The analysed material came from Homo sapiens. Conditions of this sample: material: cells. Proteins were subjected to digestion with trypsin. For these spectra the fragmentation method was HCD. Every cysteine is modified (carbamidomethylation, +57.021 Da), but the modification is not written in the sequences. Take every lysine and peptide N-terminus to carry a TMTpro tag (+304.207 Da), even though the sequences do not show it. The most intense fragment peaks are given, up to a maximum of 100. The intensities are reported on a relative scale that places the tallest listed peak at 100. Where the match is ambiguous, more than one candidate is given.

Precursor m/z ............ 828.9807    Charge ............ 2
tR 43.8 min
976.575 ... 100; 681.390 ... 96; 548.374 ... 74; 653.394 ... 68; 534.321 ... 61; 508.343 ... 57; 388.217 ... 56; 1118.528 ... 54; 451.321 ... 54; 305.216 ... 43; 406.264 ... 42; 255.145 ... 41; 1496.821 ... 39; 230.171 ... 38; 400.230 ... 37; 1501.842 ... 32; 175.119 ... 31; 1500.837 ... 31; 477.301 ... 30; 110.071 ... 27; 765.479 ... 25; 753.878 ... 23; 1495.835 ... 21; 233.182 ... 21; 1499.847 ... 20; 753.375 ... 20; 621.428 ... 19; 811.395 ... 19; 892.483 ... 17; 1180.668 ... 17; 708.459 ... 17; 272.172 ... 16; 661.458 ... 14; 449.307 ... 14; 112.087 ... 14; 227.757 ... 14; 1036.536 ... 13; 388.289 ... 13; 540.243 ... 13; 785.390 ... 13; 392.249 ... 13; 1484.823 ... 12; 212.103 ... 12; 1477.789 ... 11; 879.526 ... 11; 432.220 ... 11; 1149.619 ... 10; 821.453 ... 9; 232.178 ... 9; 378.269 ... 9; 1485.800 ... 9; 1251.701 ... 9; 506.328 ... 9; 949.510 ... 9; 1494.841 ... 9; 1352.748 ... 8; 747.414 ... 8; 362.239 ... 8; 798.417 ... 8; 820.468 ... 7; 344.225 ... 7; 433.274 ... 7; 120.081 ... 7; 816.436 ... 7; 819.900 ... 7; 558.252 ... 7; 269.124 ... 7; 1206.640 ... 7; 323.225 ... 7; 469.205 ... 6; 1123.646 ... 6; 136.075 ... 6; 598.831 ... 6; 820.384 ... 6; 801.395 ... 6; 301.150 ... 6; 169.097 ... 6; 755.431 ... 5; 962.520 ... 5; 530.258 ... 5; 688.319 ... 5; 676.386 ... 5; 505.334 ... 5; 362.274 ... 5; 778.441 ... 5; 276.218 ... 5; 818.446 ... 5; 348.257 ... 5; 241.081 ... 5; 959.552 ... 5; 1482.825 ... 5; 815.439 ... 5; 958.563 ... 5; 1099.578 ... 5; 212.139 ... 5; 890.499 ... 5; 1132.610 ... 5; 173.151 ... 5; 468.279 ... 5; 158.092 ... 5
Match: TAGFPNGSLGK, 0.99
Mods: only the fixed ones
Theoretical neutral mass: 1655.9492 Da
Share of listed intensity explained: 44%
Cleavages seen: 10 of 10
Protein match: G-protein coupled receptor family C group 5 member B (GPRC5B, Q9NZH0)
Residues: 347-357
Observed mass: 1655.947 Da
What each peak is:
y1: 451.32
y2: 508.34
y3: 621.43
y4: 708.46
y5: 765.48
y6: 879.53
y7: 976.58
y8: 1123.65
y9: 1180.67
y10: 1251.70
b1: 406.26
b2: 477.30
b3: 534.32
b4: 681.39
b5: 778.44
b6: 892.48
b7: 949.51
b8: 1036.54
b9: 1149.62
b10: 1206.64
y7-H2O: 958.56
y7-NH3: 959.55
b9-NH3: 1132.61
a1: 378.27
a2: 449.31
a3: 506.33
a4: 653.39
p-NH3^2: 820.47
internal PNG: 269.12
imm F: 120.08
tag ion: 305.22